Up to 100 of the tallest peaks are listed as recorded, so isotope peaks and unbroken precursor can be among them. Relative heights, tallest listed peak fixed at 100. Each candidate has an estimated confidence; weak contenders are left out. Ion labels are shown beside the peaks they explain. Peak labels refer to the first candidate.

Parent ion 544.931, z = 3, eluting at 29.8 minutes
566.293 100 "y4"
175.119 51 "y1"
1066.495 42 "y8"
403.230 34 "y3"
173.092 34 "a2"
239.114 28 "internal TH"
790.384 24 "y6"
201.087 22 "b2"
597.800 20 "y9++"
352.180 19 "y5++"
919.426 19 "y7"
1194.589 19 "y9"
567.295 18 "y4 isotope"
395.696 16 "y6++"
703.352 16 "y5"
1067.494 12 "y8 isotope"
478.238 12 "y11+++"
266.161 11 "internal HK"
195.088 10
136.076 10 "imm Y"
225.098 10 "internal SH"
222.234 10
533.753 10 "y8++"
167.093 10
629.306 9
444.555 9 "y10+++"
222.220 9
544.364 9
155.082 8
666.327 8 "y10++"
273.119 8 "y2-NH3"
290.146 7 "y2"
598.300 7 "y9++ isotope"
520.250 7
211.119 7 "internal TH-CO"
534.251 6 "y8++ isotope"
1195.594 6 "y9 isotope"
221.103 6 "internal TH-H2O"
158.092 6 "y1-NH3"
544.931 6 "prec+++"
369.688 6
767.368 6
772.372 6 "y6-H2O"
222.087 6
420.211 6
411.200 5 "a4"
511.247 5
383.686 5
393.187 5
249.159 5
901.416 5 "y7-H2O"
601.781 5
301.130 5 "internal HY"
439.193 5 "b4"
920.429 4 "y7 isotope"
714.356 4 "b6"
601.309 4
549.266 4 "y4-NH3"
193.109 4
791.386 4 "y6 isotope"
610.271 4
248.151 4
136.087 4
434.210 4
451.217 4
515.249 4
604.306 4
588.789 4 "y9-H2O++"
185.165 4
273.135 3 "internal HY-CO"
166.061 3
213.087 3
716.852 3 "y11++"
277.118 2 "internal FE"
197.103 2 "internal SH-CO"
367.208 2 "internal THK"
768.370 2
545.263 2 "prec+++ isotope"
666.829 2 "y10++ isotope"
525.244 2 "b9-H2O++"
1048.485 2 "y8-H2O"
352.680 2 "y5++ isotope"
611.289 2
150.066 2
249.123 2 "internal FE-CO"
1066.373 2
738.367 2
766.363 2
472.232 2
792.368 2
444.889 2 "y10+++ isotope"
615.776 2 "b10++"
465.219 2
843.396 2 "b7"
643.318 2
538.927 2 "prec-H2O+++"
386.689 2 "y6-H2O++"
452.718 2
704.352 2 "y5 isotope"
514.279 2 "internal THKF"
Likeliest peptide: AETHKFESHYIDR (very high, 99%)
Modified residues: none; Share of listed intensity explained: 79%; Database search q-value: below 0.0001

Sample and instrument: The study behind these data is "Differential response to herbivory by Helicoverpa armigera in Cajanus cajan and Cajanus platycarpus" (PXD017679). Biological source: Cajanus cajan. Sample conditions: material: leaf. For digestion, trypsin was used. The mass spectrometer was Q Exactive HF.